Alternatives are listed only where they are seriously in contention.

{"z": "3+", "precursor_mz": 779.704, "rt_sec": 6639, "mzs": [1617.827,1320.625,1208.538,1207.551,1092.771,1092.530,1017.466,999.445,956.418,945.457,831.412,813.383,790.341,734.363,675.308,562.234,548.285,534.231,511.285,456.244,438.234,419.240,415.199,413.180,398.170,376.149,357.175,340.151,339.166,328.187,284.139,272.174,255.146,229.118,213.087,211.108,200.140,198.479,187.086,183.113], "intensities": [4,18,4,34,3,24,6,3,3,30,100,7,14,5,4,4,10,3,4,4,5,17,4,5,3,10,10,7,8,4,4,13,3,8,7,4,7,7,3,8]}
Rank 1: QVEVPDYWLDFNPWEFPR 99%
Modified residues: none | Elemental formula: C113H149N25O30 | Calculated monoisotopic mass: 2336.0902 Da | Explained intensity: 89% | Bond coverage: 11 of 17 | From protein: Alpha-1,4 glucan phosphorylase (SMACR_09126, A0A8S8ZGG3) | Location: 228-245 | Organism: Sordaria macrospora | Measured neutral mass: 2336.090 Da | Order taken from the database: Q1-E3, P5-W8, P17-R18
Peak labels:
272.174 y2
419.240 y3
548.285 y4
734.363 y5
831.412 y6
945.457 y7
1092.530 y8
1207.551 y9
1320.625 y10
357.175 b3
456.244 b4
1017.466 b8
255.146 y2-NH3
211.108 b2-NH3
339.166 b3-H2O
340.151 b3-NH3
438.234 b4-H2O
813.383 b7-H2O
999.445 b8-H2O
200.140 a2
213.087 int(PD)
229.118 int(VE)
284.139 int(PW)
328.187 int(VEV)
376.149 int(PDY)
413.180 int(PWE)
415.199 int(WLD)
675.308 int(PDYWL)
790.341 int(PDYWLD)

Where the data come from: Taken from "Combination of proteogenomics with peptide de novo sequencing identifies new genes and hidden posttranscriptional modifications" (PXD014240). Sample origin: Sordaria macrospora. Sample details: strain: R19027 (wild type); genotype: wild type; genome: PRJNA391581; material: mycelium; time: 7 days; medium: BMM liquid medium; method: trypsin digestion, pH 8. The peptides result from digestion with trypsin.